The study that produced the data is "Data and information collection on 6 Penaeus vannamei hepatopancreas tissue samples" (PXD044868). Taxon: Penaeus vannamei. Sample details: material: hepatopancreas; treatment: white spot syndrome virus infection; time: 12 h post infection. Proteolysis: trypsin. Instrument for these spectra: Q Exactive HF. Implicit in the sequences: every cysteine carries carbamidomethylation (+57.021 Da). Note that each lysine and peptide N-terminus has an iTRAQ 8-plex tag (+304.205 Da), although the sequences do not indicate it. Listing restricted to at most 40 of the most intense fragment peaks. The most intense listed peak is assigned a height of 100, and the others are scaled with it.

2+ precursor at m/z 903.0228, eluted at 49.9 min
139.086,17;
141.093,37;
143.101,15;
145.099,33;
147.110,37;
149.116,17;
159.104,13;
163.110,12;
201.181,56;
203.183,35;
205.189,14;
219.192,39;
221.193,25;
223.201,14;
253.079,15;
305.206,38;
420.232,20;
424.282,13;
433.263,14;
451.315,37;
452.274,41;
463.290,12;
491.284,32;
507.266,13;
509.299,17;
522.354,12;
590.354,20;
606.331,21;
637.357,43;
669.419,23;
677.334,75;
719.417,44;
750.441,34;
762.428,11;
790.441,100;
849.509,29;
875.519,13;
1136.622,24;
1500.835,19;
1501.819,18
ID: FGQLVTADFAK
Certainty: 99%
Calculated monoisotopic mass: 1804.0344 Da
Backbone bonds with an ion: 8 of 10
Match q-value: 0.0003
Protein: Lysosomal Pro-X carboxypeptidase (C7M84_004489, A0A3R7QSV0)
Residues: 192-202
Organism: Penaeus vannamei
Neutral mass: 1804.031 Da
Stretches of unproven order: T6-D8
Peaks accounted for:
| m/z | ion |
|---|---|
| 451.315 | y1 |
| 522.354 | y2 |
| 669.419 | y3 |
| 452.274 | b1 |
| 509.299 | b2 |
| 637.357 | b3 |
| 750.441 | b4 |
| 849.509 | b5 |
| 1136.622 | b8 |
| 491.284 | b2-18 |
| 424.282 | a1 |